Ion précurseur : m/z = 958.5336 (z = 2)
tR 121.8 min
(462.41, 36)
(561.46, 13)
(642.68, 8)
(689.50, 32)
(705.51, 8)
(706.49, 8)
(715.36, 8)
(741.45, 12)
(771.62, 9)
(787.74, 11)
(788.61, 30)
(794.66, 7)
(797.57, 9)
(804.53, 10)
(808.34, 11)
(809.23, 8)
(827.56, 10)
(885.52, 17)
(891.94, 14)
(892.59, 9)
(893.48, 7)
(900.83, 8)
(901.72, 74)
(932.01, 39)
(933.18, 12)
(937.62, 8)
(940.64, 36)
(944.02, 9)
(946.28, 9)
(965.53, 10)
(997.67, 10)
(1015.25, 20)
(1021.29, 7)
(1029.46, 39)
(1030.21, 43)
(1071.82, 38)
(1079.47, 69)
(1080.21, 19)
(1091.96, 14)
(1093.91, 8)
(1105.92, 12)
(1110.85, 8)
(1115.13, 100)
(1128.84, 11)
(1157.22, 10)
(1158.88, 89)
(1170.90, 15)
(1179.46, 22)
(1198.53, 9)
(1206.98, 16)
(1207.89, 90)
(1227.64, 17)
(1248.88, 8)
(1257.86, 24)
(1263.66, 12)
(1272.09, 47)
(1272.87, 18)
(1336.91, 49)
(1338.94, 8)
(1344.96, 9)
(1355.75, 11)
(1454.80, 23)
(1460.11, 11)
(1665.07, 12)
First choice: LNNDDSVSGILVQVPLPK(+8.01) - near certain
Chemical formula: C78[13C]6H142N20[15N]2O28
Calculated mass: 1915.0506 Da
Mass error: +1.1 ppm
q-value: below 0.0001
From protein: Bifunctional protein FolD (folD, A6QFS2)
Protein's organism: Staphylococcus aureus
Neutral mass: 1915.053 Da
Peak identities:
(462.41, 36) = y4
(561.46, 13) = y5
(642.68, 8) = n/a
(689.50, 32) = y6
(705.51, 8) = n/a
(706.49, 8) = n/a
(715.36, 8) = n/a
(741.45, 12) = b7-17
(771.62, 9) = y7-17
(787.74, 11) = n/a
(788.61, 30) = y7
(794.66, 7) = n/a
(797.57, 9) = n/a
(804.53, 10) = n/a
(808.34, 11) = n/a
(809.23, 8) = n/a
(827.56, 10) = b8-18
(885.52, 17) = b9-17
(891.94, 14) = n/a
(892.59, 9) = n/a
(893.48, 7) = n/a
(900.83, 8) = n/a
(901.72, 74) = y8
(932.01, 39) = n/a
(933.18, 12) = n/a
(937.62, 8) = n/a
(940.64, 36) = n/a
(944.02, 9) = n/a
(946.28, 9) = n/a
(965.53, 10) = n/a
(997.67, 10) = y9-17 or b10-18
(1015.25, 20) = n/a
(1021.29, 7) = n/a
(1029.46, 39) = n/a
(1030.21, 43) = n/a
(1071.82, 38) = y10
(1079.47, 69) = n/a
(1080.21, 19) = n/a
(1091.96, 14) = n/a
(1093.91, 8) = n/a
(1105.92, 12) = n/a
(1110.85, 8) = n/a
(1115.13, 100) = n/a
(1128.84, 11) = n/a
(1157.22, 10) = n/a
(1158.88, 89) = y11
(1170.90, 15) = n/a
(1179.46, 22) = n/a
(1198.53, 9) = n/a
(1206.98, 16) = n/a
(1207.89, 90) = n/a
(1227.64, 17) = b12
(1248.88, 8) = n/a
(1257.86, 24) = y12
(1263.66, 12) = n/a
(1272.09, 47) = n/a
(1272.87, 18) = n/a
(1336.91, 49) = n/a
(1338.94, 8) = n/a
(1344.96, 9) = y13
(1355.75, 11) = b13
(1454.80, 23) = b14
(1460.11, 11) = n/a
(1665.07, 12) = b16

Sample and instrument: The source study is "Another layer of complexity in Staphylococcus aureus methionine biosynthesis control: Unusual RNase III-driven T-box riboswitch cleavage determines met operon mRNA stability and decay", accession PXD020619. Origin (species): Staphylococcus aureus subsp. aureus str. Newman. Protease used: trypsin. The spectra were recorded with CID fragmentation. Fragment tolerance: 0.5 m/z.